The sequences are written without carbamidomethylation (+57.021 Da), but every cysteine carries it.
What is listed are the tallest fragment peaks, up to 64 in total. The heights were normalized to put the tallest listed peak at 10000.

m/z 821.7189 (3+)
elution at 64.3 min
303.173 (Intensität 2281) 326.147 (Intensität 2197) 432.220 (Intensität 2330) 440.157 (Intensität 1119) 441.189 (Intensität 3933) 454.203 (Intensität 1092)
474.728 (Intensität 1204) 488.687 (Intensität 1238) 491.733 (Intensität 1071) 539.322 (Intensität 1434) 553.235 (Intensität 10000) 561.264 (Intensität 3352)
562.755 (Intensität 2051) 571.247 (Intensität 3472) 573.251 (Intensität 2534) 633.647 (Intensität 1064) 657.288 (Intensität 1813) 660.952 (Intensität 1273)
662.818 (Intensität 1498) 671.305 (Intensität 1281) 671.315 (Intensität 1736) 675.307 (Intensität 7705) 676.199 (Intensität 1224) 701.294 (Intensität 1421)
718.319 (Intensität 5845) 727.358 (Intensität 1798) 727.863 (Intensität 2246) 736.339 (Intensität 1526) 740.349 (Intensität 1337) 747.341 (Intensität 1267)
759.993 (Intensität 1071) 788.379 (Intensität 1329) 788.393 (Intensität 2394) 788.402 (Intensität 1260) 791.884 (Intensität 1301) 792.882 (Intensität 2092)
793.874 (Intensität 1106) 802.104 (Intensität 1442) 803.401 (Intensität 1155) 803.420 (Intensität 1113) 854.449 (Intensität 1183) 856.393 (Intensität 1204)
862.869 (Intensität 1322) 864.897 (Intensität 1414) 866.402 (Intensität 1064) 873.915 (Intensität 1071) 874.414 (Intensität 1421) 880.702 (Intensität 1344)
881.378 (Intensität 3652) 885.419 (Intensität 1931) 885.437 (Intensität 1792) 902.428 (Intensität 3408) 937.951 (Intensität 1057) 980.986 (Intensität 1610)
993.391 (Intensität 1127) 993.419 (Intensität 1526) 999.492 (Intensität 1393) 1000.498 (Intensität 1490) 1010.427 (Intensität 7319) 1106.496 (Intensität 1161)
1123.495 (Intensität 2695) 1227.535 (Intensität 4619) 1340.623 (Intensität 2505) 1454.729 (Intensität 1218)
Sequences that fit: no reliable match

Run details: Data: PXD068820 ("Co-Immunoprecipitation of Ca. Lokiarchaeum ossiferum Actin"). The sample is from Candidatus Lokiarchaeum ossiferum. Conditions of this sample: material: formaldehyde-crosslinked cell lysate; treatment: anti-Lokiactin antibody pull-down; extract: immunoprecipitation, on-bead digest. enzyme=trypsin. Measured on timsTOF HT.